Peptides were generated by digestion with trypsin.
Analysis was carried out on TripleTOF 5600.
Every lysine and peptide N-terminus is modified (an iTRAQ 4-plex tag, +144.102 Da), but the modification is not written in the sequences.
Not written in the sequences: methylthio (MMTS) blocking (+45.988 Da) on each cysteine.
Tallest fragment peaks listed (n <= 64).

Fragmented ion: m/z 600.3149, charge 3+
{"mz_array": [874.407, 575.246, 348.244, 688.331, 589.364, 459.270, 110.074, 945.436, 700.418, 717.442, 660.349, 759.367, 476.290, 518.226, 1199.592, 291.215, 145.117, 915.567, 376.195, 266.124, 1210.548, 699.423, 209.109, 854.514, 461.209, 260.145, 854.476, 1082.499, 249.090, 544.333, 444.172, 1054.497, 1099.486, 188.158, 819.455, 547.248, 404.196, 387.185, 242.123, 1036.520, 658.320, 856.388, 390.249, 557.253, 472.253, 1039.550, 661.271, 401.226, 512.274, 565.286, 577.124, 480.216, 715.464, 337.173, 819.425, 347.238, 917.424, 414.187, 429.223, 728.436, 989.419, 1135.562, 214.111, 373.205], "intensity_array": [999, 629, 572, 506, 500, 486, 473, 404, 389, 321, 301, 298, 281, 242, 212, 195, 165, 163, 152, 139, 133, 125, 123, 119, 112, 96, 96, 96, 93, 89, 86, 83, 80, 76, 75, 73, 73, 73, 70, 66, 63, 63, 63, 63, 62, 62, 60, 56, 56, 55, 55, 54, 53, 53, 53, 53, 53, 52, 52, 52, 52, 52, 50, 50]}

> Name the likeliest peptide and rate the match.
* DGSGGGLADAHQLQGK: confident, 99%

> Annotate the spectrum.
110.074 is immonium H, 266.124 is int HQ, 291.215 is y1, 376.195 is a3, 404.196 is b3, 459.270 is y3-NH3, 461.209 is b4, 476.290 is y3, 512.274 is y8-NH3++, 518.226 is b5, 557.253 is b6-H2O, 575.246 is b6, 688.331 is b7, 700.418 is y5-NH3, 717.442 is y5, 759.367 is b8, 854.476 is y6, 856.388 is b9-H2O, 874.407 is b9, 945.436 is b10, 1054.497 is a11, 1082.499 is b11, 1210.548 is b12

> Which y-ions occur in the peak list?
y1, y3, y5 and y6.